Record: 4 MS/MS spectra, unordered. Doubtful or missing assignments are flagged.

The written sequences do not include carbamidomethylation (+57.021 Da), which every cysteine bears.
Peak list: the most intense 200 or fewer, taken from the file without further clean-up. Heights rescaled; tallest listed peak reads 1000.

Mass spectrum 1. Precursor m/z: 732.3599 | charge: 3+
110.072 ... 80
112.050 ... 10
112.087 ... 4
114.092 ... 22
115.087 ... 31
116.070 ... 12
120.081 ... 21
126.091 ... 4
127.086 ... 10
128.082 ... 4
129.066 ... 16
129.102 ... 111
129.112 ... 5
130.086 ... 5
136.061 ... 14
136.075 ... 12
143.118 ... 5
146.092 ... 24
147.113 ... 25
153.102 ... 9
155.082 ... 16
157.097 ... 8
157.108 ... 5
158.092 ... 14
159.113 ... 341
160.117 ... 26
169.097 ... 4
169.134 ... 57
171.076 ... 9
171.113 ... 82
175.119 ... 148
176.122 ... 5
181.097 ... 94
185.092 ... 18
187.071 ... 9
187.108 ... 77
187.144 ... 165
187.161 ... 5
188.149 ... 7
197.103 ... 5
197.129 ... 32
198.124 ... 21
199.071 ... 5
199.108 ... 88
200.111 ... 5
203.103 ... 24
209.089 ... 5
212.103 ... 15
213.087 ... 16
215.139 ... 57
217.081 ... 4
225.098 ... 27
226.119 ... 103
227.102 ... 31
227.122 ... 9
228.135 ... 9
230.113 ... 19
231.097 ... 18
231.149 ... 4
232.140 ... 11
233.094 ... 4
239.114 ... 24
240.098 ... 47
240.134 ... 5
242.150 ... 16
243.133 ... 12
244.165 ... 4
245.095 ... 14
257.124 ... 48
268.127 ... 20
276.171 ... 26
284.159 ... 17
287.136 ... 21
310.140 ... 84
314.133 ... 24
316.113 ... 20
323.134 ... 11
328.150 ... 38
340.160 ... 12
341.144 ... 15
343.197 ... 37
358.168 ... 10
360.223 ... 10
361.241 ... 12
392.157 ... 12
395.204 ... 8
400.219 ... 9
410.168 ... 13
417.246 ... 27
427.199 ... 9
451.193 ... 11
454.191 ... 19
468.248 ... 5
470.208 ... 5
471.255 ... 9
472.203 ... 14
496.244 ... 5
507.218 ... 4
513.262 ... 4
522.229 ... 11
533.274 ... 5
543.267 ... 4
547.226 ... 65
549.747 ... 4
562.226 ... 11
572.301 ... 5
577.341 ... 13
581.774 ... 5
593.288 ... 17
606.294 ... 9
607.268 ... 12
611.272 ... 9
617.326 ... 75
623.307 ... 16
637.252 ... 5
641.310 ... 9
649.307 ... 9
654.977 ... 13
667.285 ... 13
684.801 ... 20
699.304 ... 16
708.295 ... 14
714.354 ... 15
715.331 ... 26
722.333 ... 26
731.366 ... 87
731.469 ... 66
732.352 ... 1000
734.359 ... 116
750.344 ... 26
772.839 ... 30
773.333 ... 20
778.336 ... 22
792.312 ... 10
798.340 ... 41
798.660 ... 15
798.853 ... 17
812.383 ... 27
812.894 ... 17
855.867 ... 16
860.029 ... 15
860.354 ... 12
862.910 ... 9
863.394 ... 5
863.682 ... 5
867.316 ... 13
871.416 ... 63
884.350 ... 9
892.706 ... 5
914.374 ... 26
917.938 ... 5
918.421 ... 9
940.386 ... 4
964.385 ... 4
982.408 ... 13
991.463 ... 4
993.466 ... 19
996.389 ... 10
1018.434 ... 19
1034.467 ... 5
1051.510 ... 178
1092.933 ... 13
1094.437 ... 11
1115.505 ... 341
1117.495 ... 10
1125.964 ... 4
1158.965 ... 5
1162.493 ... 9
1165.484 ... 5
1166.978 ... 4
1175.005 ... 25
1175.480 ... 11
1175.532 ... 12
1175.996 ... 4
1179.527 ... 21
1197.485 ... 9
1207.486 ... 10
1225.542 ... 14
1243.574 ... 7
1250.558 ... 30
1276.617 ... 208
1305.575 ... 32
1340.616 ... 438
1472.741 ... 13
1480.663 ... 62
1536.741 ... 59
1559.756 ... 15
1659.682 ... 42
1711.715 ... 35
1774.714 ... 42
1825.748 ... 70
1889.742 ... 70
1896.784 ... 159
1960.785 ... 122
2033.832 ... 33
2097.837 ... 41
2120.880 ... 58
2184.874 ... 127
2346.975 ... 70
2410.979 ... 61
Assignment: TLQQTSPVPQPM[Oxidation]HPNQYGR (prob. 99%)
Monoisotopic mass: 2194.0589 Da | Precursor mass error: -0.5 ppm | Stretches of unproven order: T1-L2, P7-V8, P11-M12, P14-Q16
Ions assigned: 110.07: H immonium, 112.09: R-NH3 immonium, 129.11: R immonium, 136.08: Y immonium, 157.11: y1-H2O, 158.09: y1-NH3, 175.12: y1, 176.12: y1 isotope, 187.14: a2, 188.15: a2 isotope, 197.13: b2-H2O, 215.14: b2, 232.14: y2, 284.16: internal-SPV, 340.16: internal-PNQ, 343.20: b3, 395.20: y3, 470.21: internal-PQPM[Oxidation], 471.26: b4, 549.75: y9-NH3 2+, 572.30: b5, 607.27: internal-PQPM[Oxidation]H, 734.36: y6, 812.38: y14 2+, 862.91: y15 2+, 871.42: y7, 917.94: y16-H2O 2+, 918.42: y16-NH3 2+, 1051.51: y9-CH4SO, 1115.51: y9, 1243.57: y10, 1276.62: y11-CH4SO, 1340.62: y11, 1472.74: y13-CH4SO, 1536.74: y13

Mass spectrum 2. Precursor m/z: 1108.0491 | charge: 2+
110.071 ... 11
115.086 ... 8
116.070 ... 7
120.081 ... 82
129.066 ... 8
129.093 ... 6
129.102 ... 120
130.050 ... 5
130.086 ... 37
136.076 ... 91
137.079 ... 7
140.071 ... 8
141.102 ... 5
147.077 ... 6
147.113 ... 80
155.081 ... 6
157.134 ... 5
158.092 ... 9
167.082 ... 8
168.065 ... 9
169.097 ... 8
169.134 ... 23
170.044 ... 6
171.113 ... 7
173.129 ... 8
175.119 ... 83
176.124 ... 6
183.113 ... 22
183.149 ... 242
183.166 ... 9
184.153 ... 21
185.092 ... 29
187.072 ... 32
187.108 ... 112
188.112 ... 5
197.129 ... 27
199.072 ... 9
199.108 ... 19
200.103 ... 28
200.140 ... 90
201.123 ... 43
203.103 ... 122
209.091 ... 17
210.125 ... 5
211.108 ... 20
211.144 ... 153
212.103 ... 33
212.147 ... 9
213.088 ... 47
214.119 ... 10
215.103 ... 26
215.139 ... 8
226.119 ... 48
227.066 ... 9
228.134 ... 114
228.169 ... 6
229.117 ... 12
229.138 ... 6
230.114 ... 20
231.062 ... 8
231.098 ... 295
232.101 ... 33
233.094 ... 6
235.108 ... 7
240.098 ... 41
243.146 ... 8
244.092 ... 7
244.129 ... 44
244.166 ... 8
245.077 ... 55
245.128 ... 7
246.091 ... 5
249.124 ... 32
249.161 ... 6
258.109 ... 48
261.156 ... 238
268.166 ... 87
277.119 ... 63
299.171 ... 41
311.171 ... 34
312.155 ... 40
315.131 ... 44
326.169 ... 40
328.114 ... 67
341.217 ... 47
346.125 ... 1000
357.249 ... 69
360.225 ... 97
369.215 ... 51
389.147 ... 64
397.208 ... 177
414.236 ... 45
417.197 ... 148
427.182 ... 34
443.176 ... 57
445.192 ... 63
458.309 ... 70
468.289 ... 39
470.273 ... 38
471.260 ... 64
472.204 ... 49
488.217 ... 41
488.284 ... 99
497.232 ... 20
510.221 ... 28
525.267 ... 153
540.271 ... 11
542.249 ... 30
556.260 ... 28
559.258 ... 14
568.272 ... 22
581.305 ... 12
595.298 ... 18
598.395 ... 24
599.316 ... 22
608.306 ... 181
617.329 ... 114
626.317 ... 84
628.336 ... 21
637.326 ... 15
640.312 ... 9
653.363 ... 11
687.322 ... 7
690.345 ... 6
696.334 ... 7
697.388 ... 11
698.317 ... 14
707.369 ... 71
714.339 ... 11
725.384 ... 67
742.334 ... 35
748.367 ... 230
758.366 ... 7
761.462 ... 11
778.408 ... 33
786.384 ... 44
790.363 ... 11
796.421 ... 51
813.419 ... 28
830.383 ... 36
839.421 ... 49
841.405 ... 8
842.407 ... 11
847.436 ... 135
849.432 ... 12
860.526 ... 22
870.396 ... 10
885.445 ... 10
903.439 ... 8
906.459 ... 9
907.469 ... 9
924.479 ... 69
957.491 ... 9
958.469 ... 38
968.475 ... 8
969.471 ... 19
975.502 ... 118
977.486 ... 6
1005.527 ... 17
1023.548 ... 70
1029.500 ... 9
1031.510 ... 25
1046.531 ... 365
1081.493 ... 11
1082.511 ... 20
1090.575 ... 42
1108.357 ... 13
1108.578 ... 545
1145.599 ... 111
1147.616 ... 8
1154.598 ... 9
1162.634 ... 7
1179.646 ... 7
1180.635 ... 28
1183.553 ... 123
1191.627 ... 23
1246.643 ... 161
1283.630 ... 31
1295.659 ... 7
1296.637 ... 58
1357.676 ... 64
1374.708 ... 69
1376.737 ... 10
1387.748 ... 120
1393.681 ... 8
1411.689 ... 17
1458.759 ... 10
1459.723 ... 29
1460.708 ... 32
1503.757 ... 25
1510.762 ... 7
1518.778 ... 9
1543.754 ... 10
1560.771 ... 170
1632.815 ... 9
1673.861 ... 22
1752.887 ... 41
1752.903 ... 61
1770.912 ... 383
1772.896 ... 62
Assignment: TEDVPLGEQTVAQVMEQVNK (prob. 99%)
Monoisotopic mass: 2214.0838 Da | Precursor mass error: -0.1 ppm | Stretches of unproven order: T1-E2
Ions assigned: 129.10: y1-H2O, 130.09: y1-NH3, 147.11: y1, 169.13: internal-VP-CO, 171.11: internal-LG, 173.13: internal-TV-CO, 183.11: internal-TV-H2O, 183.15: internal-PL-CO, 184.15: internal-PL-CO isotope, 187.07: internal-GE, 187.11: internal-DV-CO, 188.11: internal-DV-CO isotope, 197.13: internal-VP, 200.10: internal-AQ, 200.14: internal-QV-CO, 201.12: internal-TV, 203.10: a2, 211.14: internal-PL, 212.10: internal-QT-H2O, 212.15: internal-PL isotope, 213.09: b2-H2O, 214.12: internal-VN, 215.10: internal-DV, 227.07: internal-ED-H2O, 228.13: internal-QV, 229.14: internal-QV isotope, 230.11: internal-QT, 231.10: b2, 232.10: b2 isotope, 240.10: internal-EQ-H2O, 243.15: y2-H2O, 244.13: y2-NH3, 245.08: internal-ED, 258.11: internal-EQ, 261.16: y2, 268.17: internal-PLG, 299.17: internal-VAQ, 312.16: internal-DVP, 315.13: internal-GEQ, 328.11: b3-H2O, 346.13: b3, 360.23: y3, 389.15: internal-MEQ, 397.21: internal-PLGE, 417.20: a4, 427.18: b4-H2O, 445.19: b4, 470.27: y4-H2O, 471.26: y4-NH3, 488.22: internal-QVME, 488.28: y4, 525.27: internal-PLGEQ, 542.25: b5, 599.32: y5-H2O, 617.33: y5, 626.32: internal-PLGEQT, 637.33: b6-H2O, 748.37: y6, 847.44: y7, 957.49: y8-H2O, 958.47: y8-NH3, 975.50: y8, 1029.50: y9-NH3, 1046.53: y9, 1145.60: y10, 1246.64: y11, 1357.68: y12-NH3, 1374.71: y12, 1503.76: y13, 1543.75: y14-NH3, 1560.77: y14, 1673.86: y15, 1752.90: y16-H2O, 1770.91: y16

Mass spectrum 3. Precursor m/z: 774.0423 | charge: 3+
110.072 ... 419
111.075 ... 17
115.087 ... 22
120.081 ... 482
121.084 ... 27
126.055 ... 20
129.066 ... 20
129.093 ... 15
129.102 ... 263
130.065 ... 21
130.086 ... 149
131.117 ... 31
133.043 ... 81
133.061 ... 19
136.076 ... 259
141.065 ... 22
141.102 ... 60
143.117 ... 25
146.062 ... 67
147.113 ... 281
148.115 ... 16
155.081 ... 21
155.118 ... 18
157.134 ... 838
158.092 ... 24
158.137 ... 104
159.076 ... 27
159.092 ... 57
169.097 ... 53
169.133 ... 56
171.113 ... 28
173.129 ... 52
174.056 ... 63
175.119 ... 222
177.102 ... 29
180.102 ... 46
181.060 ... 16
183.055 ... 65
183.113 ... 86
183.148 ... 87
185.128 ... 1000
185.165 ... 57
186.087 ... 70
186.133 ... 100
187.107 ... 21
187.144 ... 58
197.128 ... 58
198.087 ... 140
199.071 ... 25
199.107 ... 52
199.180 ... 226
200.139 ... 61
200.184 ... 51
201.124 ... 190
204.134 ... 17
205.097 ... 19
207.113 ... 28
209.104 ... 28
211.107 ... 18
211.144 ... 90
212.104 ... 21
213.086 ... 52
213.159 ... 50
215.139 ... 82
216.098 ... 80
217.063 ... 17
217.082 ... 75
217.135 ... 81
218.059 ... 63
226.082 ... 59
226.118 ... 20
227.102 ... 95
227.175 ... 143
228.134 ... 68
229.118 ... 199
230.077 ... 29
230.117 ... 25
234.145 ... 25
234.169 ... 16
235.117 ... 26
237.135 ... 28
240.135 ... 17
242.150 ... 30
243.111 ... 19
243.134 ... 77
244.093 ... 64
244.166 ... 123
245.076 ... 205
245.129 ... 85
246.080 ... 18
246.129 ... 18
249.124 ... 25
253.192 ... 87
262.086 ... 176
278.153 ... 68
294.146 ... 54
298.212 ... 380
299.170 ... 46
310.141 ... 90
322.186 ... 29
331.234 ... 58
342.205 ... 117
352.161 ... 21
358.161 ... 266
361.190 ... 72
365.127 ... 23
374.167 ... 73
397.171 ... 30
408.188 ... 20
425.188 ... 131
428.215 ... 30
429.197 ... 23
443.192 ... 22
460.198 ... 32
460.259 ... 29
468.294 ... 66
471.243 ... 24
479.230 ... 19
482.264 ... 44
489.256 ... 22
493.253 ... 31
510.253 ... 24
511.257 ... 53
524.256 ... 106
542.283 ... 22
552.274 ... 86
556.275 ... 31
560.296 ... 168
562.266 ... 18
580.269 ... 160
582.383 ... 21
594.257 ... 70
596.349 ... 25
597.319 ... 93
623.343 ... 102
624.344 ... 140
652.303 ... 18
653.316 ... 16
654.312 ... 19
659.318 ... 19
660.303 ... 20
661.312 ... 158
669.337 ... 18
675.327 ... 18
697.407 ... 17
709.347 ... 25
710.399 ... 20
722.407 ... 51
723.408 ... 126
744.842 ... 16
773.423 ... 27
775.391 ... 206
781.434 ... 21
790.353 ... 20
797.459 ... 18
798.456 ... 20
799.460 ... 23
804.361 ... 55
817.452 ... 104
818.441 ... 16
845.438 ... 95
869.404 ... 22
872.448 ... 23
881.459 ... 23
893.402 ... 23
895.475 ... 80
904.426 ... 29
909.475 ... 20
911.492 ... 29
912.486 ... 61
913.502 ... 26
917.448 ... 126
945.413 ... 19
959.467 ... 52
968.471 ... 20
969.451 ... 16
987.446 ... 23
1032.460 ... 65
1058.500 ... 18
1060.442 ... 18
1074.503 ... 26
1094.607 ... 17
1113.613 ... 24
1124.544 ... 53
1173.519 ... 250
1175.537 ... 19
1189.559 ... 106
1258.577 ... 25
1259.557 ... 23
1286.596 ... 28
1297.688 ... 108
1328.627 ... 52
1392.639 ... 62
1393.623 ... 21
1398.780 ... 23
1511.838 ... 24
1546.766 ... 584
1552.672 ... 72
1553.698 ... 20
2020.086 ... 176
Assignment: ALLIDELCGFNDNALHVM[Oxidation]MK (prob. 60%) or ALLIDELCGFNDNALHVMM[Oxidation]K (prob. 40%)
Ions assigned for the leading candidate: 110.07: H immonium, 111.08: H immonium isotope, 120.08: F immonium, 121.08: F immonium isotope, 129.10: y1-H2O, 130.09: y1-NH3, 133.04: C(cam) immonium, 147.11: y1, 148.12: y1 isotope, 157.13: a2, 158.14: a2 isotope, 185.13: b2, 186.13: b2 isotope, 278.15: y2, 298.21: b3, 299.17: internal-NAL, 322.19: internal-ALH, 342.21: internal-LID, 358.16: internal-IDE, 361.19: y3-CH4SO, 365.13: internal-CGF, 425.19: y3, 460.26: y4-CH4SO, 471.24: internal-LIDE, 524.26: y4, 597.32: y5-CH4SO, 661.31: y5, 710.40: y6-CH4SO, 781.43: y7-CH4SO, 845.44: y7, 895.48: y8-CH4SO, 1074.50: y9, 1124.54: y10-CH4SO, 1392.64: y12, 1552.67: y13

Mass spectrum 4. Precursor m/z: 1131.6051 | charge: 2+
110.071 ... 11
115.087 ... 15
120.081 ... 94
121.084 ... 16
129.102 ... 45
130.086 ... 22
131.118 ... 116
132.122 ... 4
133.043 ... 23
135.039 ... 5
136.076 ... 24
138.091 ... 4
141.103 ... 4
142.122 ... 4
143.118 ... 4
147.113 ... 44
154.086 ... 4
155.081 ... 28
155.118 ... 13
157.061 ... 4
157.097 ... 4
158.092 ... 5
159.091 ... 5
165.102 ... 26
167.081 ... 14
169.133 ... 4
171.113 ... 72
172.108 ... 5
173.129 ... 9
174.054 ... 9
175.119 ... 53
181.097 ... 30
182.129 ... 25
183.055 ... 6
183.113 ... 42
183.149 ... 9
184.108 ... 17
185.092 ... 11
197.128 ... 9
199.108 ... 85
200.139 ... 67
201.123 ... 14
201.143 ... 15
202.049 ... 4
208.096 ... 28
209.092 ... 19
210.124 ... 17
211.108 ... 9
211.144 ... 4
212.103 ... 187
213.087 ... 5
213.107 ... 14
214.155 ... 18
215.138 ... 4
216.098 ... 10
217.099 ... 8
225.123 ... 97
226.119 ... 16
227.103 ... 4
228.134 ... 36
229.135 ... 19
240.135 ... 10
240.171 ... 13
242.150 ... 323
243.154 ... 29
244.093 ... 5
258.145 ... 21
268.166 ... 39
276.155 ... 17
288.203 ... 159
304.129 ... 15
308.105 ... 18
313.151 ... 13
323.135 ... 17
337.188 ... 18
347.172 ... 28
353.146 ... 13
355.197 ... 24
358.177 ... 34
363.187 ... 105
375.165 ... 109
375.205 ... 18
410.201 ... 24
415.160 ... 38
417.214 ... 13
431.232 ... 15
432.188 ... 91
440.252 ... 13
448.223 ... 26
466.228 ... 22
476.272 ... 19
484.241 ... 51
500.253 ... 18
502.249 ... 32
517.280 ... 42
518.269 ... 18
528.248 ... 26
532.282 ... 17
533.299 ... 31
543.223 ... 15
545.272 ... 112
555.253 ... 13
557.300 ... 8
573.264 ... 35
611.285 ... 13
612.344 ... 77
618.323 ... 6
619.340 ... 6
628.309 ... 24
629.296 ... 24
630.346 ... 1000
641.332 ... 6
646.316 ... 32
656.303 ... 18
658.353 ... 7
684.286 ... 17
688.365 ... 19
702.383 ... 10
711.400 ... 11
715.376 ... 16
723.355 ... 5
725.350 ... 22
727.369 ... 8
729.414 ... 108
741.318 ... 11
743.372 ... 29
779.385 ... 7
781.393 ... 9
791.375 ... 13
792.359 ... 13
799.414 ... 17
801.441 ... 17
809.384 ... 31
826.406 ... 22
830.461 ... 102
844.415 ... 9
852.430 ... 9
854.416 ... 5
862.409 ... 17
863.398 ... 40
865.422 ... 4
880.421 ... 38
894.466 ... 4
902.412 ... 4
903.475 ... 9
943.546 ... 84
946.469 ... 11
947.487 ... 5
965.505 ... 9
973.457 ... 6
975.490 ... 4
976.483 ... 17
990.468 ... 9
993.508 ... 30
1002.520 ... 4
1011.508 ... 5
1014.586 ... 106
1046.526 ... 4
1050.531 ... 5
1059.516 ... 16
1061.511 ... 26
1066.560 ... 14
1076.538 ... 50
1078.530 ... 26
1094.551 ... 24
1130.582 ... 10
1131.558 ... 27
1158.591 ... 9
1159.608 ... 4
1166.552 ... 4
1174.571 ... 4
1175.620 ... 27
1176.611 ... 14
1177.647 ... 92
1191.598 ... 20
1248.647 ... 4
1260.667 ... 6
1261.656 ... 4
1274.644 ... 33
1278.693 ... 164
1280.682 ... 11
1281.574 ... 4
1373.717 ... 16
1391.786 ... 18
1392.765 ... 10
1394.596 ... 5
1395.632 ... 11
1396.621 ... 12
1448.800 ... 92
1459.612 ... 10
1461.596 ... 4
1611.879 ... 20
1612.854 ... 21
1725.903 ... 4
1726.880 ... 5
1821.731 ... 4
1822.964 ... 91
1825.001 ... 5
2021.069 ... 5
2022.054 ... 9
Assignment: IQPTPNYGITYALTVPGLSEK (prob. 99%)
Monoisotopic mass: 2261.1943 Da | Precursor mass error: +0.6 ppm | Stretches of unproven order: I1-Q2, P3-T4, N6-Y7, P16-G17
Ions assigned: 129.10: y1-H2O, 130.09: y1-NH3, 136.08: Y immonium, 143.12: internal-GI-CO, 147.11: y1, 155.08: internal-PG, 169.13: internal-VP-CO, 171.11: internal-GI, 173.13: internal-TV-CO, 181.10: internal-PT-H2O, 183.11: internal-TV-H2O, 184.11: internal-PN-CO, 197.13: internal-VP, 199.11: internal-PT, 201.12: internal-TV, 212.10: internal-PN, 213.11: internal-PN isotope, 214.16: a2, 215.14: internal-IT, 225.12: b2-NH3, 226.12: internal-QP, 242.15: b2, 243.15: b2 isotope, 258.15: y2-H2O, 268.17: internal-PGL, 276.16: y2, 313.15: internal-TPN, 355.20: internal-TVPG, 363.19: y3, 375.17: internal-PNY, 410.20: internal-PTPN, 432.19: internal-PNYG, 440.25: b4, 448.22: internal-NYGI, 476.27: y4, 484.24: internal-PGLSE, 545.27: internal-PNYGI, 573.26: internal-PTPNY, 630.35: y6, 646.32: internal-PNYGIT, 711.40: y7-H2O, 729.41: y7, 830.46: y8, 903.48: y17-NH3 2+, 943.55: y9, 1002.52: y19-NH3 2+, 1014.59: y10, 1066.56: y20-NH3 2+, 1177.65: y11, 1278.69: y12, 1391.79: y13, 1448.80: y14, 1725.90: y16, 1822.96: y17, 2021.07: y19

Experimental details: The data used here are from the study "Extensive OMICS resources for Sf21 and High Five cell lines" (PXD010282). Species listed for the study: Spodoptera frugiperda and Trichoplusia ni. Protein digestion was performed with trypsin. Charge deconvolution was applied to those fragments whose charge was readable.